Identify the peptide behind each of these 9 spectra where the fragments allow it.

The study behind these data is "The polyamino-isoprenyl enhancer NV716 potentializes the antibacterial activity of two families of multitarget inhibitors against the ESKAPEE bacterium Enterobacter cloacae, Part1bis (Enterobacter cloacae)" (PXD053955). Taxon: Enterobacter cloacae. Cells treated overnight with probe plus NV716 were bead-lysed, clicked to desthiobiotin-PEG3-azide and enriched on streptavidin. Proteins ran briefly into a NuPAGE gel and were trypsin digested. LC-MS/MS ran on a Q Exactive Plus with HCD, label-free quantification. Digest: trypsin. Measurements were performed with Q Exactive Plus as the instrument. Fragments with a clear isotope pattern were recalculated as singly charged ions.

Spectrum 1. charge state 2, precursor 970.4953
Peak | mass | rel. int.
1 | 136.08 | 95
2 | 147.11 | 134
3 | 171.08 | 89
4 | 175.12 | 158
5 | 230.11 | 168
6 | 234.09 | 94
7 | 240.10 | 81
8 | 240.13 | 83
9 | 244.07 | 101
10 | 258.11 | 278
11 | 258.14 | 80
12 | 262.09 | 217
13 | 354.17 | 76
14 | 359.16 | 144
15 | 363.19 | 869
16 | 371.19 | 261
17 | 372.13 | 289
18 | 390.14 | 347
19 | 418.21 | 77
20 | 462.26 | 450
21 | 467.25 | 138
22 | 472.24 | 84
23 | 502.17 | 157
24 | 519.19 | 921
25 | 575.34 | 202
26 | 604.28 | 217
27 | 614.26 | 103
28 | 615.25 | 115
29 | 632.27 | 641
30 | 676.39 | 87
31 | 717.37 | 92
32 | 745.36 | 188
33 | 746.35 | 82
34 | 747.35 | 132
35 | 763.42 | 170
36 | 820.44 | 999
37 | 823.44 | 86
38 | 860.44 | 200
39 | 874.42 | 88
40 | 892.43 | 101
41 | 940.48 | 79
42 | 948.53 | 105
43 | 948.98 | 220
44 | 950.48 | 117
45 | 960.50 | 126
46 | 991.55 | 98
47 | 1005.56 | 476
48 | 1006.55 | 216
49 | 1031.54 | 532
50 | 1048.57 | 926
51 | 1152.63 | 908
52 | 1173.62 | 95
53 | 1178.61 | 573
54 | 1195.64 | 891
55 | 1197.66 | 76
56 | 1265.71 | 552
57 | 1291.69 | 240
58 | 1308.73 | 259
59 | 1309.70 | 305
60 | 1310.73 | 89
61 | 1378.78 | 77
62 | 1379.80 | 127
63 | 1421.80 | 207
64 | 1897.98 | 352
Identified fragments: 147.11: y(1), 230.11: int TQ, 234.09: a(2), 240.10: int QE-H2O, 244.07: b(2)-H2O, 258.11: int QE, 258.14: y(2)-H2O, 262.09: b(2), 359.16: int TQE, 363.19: y(3), 371.19: int QEL, 372.13: b(3)-H2O, 390.14: b(3), 462.26: y(4), 472.24: int TQEL, 502.17: b(4)-NH3, 519.19: b(4), 575.34: y(5), 604.28: a(5), 614.26: b(5)-H2O, 615.25: b(5)-NH3, 632.27: b(5), 676.39: y(6), 717.37: a(6), 745.36: b(6), 763.42: y(7), 820.44: y(8), 874.42: b(7)-H2O, 892.43: b(7), 991.55: y(9), 1031.54: y(10)-NH3, 1048.57: y(10), 1178.61: y(11)-NH3, 1195.64: y(11), 1291.69: y(12)-NH3, 1308.73: y(12), 1421.80: y(13)
Shortlist:
1) C(cam)TQELLFGK(carb)GSTIVSEK | probable
PTMs: carbamidomethylation on C1 and carbamylation on K9
Residues the ladder does not order: C1-T2, S15-E16

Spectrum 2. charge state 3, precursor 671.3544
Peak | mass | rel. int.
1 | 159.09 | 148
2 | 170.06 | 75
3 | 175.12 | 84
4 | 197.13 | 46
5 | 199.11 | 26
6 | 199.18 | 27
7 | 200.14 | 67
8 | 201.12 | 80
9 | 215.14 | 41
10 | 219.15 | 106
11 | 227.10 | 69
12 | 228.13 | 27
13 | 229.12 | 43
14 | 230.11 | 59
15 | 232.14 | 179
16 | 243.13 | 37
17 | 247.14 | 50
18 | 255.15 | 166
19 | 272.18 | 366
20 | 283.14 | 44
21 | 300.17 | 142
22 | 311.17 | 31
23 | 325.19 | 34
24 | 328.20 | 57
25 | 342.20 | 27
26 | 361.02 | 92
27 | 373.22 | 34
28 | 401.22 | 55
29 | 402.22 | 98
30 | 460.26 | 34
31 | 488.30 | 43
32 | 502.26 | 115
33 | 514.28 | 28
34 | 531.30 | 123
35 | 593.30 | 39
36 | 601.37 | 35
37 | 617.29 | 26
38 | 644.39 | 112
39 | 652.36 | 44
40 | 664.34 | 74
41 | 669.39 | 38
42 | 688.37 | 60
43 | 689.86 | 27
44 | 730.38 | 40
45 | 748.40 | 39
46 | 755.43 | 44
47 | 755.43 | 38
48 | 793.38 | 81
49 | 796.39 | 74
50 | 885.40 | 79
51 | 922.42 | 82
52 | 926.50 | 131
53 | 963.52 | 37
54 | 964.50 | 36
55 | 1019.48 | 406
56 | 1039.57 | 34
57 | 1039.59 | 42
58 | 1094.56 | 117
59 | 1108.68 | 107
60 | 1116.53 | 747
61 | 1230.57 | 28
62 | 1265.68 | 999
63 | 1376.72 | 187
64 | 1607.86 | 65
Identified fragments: 175.12: y(1), 232.14: y(2), 311.17: b(3)-NH3, 325.19: int INP, 328.20: b(3), 342.20: int LEV, 593.30: y(5), 652.36: b(6)-NH3, 664.34: y(6), 669.39: b(6), 793.38: y(7), 922.42: y(8), 1019.48: y(9), 1116.53: y(10), 1230.57: y(11)
Shortlist:
1) GVK(carb)LEVINPPEEAFVDGR | favoured
2) (carb)-GVKLEVINPPEEAFVDGR | outside chance
Too few site-determining ions to place the modification firmly.

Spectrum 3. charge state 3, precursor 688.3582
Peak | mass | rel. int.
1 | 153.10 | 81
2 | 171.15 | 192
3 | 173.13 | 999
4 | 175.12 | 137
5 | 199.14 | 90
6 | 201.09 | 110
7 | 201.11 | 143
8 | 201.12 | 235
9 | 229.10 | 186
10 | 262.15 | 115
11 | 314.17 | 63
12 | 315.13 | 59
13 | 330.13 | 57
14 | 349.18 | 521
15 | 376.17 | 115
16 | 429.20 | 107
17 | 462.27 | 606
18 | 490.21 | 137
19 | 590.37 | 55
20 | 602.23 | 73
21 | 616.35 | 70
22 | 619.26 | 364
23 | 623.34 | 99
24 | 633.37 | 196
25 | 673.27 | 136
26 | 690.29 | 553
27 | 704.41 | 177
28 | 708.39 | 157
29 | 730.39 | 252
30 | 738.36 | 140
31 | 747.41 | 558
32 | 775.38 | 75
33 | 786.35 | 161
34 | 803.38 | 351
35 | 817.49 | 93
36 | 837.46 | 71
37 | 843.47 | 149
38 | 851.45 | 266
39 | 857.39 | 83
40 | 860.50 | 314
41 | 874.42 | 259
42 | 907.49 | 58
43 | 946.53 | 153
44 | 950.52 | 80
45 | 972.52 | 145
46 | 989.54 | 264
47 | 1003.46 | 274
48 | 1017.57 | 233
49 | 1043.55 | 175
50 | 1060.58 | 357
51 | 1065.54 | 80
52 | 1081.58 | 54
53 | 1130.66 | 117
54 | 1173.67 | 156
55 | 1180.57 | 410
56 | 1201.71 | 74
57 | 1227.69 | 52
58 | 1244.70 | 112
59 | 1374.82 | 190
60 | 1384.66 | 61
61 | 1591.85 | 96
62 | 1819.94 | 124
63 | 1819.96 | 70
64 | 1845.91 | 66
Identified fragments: 173.13: a(2), 175.12: y(1), 201.09: int EA, 201.11: int PM-CO, 201.12: b(2), 229.10: int PM, 262.15: y(2), 314.17: int EAL, 315.13: int NEA, 349.18: y(3), 376.17: int PMF, 462.27: y(4), 490.21: int PMFN, 616.35: y(5)-NH3, 619.26: int PMFNE, 633.37: y(5), 690.29: int PMFNEA, 730.39: y(6)-NH3, 747.41: y(6), 843.47: y(7)-NH3, 860.50: y(7), 972.52: y(8)-NH3, 989.54: y(8), 1043.55: y(9)-NH3, 1060.58: y(9), 1173.67: y(10), 1244.70: y(11), 1845.91: y(16)-NH3
Shortlist:
1) TVPMFNEALAELNK(carb)ISSR | probable
PTMs: carbamylation on K14
Residues the ladder does not order: T1-V2, P3-E7

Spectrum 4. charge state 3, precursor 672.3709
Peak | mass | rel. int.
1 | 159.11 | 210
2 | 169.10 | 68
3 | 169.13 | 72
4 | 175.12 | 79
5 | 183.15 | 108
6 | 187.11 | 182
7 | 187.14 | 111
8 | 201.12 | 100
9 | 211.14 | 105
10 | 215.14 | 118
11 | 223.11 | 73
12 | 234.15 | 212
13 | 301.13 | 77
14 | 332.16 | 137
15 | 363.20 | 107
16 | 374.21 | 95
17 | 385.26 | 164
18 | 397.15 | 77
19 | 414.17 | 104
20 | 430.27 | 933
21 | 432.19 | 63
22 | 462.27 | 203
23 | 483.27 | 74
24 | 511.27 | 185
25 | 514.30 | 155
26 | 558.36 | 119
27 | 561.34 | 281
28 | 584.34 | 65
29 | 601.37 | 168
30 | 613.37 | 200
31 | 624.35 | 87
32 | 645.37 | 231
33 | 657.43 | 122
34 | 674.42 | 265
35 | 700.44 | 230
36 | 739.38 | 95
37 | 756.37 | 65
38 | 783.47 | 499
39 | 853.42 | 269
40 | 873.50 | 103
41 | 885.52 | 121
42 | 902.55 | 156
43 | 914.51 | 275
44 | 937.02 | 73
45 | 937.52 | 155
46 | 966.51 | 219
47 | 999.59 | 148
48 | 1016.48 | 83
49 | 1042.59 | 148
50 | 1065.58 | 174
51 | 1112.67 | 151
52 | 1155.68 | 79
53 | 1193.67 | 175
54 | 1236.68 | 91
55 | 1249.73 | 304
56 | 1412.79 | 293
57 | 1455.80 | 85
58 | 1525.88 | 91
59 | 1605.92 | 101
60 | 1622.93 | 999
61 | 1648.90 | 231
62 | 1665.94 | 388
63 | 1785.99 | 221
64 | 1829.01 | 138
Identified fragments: none
Shortlist: unidentified

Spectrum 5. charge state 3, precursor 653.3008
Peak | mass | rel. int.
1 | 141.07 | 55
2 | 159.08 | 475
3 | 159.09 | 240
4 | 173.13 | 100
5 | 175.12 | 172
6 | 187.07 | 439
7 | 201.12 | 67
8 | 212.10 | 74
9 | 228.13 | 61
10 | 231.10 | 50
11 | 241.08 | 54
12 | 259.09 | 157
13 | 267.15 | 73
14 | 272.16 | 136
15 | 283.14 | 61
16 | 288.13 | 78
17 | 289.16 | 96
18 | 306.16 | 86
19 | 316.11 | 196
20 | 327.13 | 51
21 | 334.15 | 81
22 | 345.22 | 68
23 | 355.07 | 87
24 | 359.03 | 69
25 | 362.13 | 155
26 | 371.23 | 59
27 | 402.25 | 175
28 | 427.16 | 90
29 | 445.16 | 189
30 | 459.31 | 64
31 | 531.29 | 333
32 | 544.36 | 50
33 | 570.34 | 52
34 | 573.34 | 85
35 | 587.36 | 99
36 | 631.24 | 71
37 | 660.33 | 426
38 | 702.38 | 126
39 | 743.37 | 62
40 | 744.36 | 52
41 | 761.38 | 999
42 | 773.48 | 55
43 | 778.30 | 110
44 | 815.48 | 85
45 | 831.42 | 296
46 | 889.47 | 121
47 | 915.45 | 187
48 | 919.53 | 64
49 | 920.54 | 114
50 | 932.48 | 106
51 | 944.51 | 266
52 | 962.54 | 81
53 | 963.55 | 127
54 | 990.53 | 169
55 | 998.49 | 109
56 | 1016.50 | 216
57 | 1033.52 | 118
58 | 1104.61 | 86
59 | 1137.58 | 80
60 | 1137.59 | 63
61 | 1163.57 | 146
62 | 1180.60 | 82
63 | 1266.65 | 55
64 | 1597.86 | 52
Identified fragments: 159.08: a(2), 159.09: imm(W), 175.12: y(1), 187.07: b(2), 228.13: int LN, 231.10: int TE, 241.08: int EE-H2O, 259.09: int EE, 289.16: y(2), 306.16: int WF-CO, 316.11: b(3), 334.15: int WF, 402.25: y(3), 445.16: b(4), 531.29: y(4), 631.24: b(5), 660.33: y(5), 743.37: y(6)-H2O, 761.38: y(6), 778.30: b(6), 915.45: y(7)-NH3, 932.48: y(7), 1016.50: y(8)-NH3, 1163.57: y(9)-NH3, 1180.60: y(9)
Shortlist:
1) DAEEWFFTK(carb)TEELNR | probable
PTMs: carbamylation on K9
Residues the ladder does not order: D1-A2, F7-T8

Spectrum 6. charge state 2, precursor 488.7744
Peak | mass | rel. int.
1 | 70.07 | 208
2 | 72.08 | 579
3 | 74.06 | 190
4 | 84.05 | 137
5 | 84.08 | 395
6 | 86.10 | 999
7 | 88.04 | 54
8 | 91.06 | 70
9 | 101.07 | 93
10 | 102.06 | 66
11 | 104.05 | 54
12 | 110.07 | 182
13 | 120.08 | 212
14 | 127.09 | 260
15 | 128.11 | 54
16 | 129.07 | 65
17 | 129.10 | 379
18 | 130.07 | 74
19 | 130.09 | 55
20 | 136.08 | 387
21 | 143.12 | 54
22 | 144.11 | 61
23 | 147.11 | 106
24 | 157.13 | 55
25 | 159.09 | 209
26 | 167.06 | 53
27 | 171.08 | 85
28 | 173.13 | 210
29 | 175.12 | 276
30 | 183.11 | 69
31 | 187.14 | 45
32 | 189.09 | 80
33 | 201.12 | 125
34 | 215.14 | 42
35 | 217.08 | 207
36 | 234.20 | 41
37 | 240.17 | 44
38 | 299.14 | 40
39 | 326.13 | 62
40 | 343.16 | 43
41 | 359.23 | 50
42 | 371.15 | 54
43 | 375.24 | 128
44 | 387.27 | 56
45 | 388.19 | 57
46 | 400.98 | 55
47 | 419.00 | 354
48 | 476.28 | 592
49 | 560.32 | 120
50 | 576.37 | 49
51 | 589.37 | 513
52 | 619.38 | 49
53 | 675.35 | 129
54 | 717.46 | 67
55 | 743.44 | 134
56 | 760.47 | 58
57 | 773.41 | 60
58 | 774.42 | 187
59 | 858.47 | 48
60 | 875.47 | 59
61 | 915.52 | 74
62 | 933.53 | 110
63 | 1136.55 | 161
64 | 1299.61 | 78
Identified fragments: 74.06: a(1), 86.10: imm(L/I), 88.04: imm(D), 175.12: y(1), 189.09: a(2), 217.08: b(2), 371.15: b(3)-NH3, 375.24: y(3), 388.19: b(3), 476.28: y(4), 589.37: y(5), 743.44: y(6)-NH3, 760.47: y(6), 858.47: y(7)-NH3
Shortlist:
1) TDK(carb)LTSLR | probable
PTMs: carbamylation on K3
Residues the ladder does not order: T1-D2, S6-L7

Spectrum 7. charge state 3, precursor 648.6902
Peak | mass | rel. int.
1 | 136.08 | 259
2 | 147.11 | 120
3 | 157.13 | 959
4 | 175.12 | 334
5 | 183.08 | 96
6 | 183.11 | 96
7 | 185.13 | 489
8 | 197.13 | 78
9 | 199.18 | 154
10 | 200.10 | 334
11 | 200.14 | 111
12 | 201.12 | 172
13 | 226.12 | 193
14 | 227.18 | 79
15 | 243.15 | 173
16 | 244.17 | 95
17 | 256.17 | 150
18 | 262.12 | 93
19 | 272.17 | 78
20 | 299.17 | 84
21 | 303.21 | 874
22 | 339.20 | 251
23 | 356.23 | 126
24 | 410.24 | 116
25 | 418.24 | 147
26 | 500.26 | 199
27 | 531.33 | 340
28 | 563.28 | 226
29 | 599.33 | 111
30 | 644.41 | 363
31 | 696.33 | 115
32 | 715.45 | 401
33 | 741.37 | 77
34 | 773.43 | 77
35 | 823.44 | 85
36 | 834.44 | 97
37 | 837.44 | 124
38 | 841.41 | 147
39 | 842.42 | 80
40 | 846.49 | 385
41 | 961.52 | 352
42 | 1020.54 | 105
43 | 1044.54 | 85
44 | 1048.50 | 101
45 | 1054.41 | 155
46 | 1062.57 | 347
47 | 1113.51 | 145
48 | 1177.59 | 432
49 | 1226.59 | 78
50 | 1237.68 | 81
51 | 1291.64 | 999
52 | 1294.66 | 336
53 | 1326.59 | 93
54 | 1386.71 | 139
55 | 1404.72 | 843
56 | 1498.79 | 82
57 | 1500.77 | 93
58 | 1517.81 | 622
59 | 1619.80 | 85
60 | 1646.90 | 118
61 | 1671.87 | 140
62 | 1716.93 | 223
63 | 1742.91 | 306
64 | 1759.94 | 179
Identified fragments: 157.13: a(2), 175.12: y(1), 185.13: b(2), 199.18: int LL-CO, 227.18: int LL, 243.15: int AK(carb), 256.17: b(3), 303.21: y(2), 356.23: int IAK(carb), 410.24: b(4)-NH3, 418.24: y(3), 531.33: y(4), 644.41: y(5), 715.45: y(6), 846.49: y(7), 961.52: y(8), 1062.57: y(9), 1177.59: y(10), 1291.64: y(11), 1386.71: y(12)-H2O, 1404.72: y(12), 1500.77: y(13)-NH3, 1517.81: y(13), 1671.87: y(14)-NH3, 1742.91: y(15)-NH3, 1759.94: y(15)
Shortlist:
1) AIAK(carb)LLNDTDMAIIDKR | probable
PTMs: carbamylation on K4
Residues the ladder does not order: A1-I2

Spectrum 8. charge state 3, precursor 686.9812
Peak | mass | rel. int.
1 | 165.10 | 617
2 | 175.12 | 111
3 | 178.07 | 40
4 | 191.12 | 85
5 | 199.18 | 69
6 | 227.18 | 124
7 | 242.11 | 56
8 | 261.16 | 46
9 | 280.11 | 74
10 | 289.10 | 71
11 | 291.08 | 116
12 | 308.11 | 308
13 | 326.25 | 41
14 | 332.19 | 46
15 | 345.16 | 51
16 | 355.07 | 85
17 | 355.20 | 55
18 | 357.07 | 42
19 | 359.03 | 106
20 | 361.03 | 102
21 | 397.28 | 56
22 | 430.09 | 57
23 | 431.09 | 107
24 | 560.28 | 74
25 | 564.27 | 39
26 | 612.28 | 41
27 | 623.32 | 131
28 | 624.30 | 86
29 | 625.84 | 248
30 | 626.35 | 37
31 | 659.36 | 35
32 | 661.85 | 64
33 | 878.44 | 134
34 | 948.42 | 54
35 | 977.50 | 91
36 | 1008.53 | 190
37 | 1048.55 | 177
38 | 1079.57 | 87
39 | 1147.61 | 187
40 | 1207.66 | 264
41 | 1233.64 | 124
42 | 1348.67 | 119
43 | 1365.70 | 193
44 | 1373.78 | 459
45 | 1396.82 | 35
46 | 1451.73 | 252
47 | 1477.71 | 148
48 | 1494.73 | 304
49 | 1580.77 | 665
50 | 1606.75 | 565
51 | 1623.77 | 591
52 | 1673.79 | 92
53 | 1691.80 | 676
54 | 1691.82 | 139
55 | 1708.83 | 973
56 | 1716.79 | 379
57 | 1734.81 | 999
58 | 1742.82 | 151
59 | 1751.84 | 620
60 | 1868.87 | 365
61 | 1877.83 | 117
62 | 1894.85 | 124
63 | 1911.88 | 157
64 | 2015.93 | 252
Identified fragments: 175.12: y(1), 280.11: a(2), 308.11: b(2), 623.32: y(5), 625.84: y(10)^2, 1008.53: y(8), 1079.57: y(9), 1233.64: y(10)-NH3, 1348.67: y(11)-NH3, 1365.70: y(11), 1477.71: y(12)-NH3, 1494.73: y(12), 1606.75: y(13)-NH3, 1623.77: y(13), 1734.81: y(14)-NH3, 1751.84: y(14), 1894.85: y(15)-NH3, 1911.88: y(15)
Shortlist:
1) FC(cam)QEEDK(carb)ATQRPYTSR | probable
PTMs: carbamidomethylation on C2 and carbamylation on K7
Residues the ladder does not order: T9-R11, P12-S15

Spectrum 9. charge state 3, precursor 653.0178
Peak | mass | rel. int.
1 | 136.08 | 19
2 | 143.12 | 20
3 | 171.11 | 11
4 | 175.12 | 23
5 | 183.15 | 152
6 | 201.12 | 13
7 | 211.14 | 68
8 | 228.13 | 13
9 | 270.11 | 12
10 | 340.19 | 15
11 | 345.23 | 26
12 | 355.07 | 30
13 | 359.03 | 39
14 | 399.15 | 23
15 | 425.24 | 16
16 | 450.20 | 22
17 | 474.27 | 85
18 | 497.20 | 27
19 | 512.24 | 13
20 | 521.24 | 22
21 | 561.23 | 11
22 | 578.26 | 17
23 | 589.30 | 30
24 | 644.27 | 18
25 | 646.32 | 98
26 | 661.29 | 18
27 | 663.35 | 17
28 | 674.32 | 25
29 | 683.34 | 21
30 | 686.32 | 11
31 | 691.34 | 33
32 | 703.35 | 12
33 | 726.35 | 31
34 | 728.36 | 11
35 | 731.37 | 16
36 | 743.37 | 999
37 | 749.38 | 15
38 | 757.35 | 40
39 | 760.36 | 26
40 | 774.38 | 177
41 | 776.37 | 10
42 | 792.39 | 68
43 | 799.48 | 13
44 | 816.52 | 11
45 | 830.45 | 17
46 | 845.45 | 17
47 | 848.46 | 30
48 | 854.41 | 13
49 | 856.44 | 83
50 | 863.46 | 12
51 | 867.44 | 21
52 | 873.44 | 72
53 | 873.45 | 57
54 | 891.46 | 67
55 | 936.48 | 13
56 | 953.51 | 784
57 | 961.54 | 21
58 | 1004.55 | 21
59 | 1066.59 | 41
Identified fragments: 136.08: imm(Y), 143.12: int GI-CO, 171.11: int GI, 175.12: y(1), 183.15: int LP-CO, 201.12: int TV, 211.14: int LP, 270.11: int PGD, 345.23: y(3), 399.15: int PGDE, 450.20: b(3), 474.27: y(4), 512.24: int PGDEL, 521.24: b(4), 561.23: b(5)-NH3, 578.26: b(5), 589.30: y(5), 646.32: y(6), 663.35: a(6), 674.32: b(6)-NH3, 691.34: b(6), 726.35: y(7)-NH3, 743.37: y(7), 774.38: b(7)-H2O, 792.39: b(7), 863.46: b(16)^2, 873.45: b(8)-H2O, 891.46: b(8), 936.48: y(9)-NH3, 953.51: y(9), 1004.55: b(9), 1066.59: y(10)
Shortlist:
1) (carb)-YDKAGITVLPIPGDELGR | uncertain
2) YDK(carb)AGITVLPIPGDELGR | uncertain
Too few site-determining ions to place the modification firmly.